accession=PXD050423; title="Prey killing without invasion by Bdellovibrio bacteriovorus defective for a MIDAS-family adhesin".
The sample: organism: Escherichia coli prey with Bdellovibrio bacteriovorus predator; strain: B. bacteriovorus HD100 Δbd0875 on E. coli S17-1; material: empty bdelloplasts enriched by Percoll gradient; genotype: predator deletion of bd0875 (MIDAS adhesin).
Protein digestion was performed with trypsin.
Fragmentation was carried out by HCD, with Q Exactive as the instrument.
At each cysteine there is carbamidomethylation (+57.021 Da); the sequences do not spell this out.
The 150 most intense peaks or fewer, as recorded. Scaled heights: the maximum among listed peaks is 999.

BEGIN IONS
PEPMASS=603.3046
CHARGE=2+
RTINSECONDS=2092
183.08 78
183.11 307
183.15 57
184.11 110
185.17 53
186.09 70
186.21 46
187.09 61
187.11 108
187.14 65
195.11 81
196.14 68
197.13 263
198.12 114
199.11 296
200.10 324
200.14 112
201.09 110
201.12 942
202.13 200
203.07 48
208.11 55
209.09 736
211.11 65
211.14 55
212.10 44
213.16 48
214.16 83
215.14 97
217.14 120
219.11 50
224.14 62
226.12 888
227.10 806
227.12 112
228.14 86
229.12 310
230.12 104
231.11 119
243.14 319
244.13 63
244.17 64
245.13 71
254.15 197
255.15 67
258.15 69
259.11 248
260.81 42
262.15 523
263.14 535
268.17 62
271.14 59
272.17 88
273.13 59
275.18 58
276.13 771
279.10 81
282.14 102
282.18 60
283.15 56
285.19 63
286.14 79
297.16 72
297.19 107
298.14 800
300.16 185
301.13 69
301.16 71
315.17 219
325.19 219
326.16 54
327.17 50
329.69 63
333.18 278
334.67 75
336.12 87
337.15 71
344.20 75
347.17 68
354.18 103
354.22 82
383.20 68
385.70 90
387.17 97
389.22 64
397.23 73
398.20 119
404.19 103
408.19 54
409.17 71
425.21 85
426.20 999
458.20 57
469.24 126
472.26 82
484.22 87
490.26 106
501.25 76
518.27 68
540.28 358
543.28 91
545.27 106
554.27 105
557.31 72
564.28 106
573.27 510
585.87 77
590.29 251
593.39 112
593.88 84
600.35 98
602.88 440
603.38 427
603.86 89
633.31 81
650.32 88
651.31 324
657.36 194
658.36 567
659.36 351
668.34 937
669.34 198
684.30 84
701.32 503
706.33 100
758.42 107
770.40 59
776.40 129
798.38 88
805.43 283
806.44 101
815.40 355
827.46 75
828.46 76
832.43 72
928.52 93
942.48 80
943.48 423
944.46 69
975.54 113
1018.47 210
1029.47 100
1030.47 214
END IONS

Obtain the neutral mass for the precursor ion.
That works out to 1204.595 Da: (m/z − 1.00728) × 2.

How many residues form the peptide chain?
10 residues.

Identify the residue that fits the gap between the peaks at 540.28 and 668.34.
Observed 128.06, residue mass 128.06, matched to glutamine (Q).

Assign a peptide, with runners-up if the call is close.
1. NKPEAQFQLM, very high, 99%

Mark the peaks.
b2-NH3 = 226.12, b2-NH3 isotope = 227.12, b2 = 243.14, y2-H2O = 245.13, y2 = 263.14, PEA internal = 298.14, b6-NH3++ = 326.16, b6++ = 334.67, AQF internal = 347.17, QFQ internal = 404.19, PEAQ internal = 426.20, b4 = 469.24, b5 = 540.28, PEAQF internal = 573.27, b6-H2O = 650.32, b6-NH3 = 651.31, b6 = 668.34, b6 isotope = 669.34, PEAQFQ internal = 701.32, b7-NH3 = 798.38, b7 = 815.40, b8 = 943.48

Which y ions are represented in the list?
y2.